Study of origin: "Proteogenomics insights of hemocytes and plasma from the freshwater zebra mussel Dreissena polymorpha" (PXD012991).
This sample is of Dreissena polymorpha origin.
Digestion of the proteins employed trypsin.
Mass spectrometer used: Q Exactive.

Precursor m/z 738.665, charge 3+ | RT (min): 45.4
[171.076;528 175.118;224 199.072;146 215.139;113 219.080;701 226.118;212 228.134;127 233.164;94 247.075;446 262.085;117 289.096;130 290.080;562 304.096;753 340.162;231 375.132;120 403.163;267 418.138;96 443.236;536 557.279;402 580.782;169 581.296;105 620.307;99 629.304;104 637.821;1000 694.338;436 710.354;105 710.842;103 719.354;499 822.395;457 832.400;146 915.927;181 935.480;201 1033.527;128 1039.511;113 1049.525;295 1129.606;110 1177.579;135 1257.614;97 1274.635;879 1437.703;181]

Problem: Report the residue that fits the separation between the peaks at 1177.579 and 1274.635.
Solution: Difference 97.056, in line with proline (P) (residue mass 97.053).

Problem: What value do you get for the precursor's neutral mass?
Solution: Computed: 2212.973 Da. Method: (m/z − 1.00728) × 3.

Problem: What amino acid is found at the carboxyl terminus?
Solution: R, arginine.

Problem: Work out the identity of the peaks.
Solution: {"y11++": 637.821, "y11": 1274.635, "b3": 304.096, "a2": 219.080, "internal C(+57.02)E": 290.080, "y4": 443.236, "y12++": 719.354, "y7": 822.395, "b2": 247.075, "y6": 694.338, "y5": 557.279, "y9": 1049.525, "internal C(+57.02)EI": 403.163, "internal PQN": 340.162, "y1": 175.118, "internal PQ": 226.118, "y8": 935.480, "y12": 1437.703, "y10-NH3++": 580.782, "y10": 1177.579, "internal GAC(+57.02)": 289.096, "internal NI": 228.134, "b4": 375.132, "internal C(+57.02)E-CO": 262.085, "y11-NH3++": 629.304, "y12-NH3++": 710.842, "y11-NH3": 1257.614, "internal GAC(+57.02)E": 418.138}

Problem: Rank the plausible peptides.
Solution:
* DMGAC(+57.02)EIYPQNIQHNPNGR - near certain

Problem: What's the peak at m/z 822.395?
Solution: The peak at m/z 822.395 is assigned to y7, which represents the last 7 residues (QHNPNGR), charge 1+.

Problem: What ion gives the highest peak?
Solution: What appears at m/z 637.821 is y11++, namely the last 11 residues (PQNIQHNPNGR), charge 2+.

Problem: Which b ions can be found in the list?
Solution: b2, b3 and b4.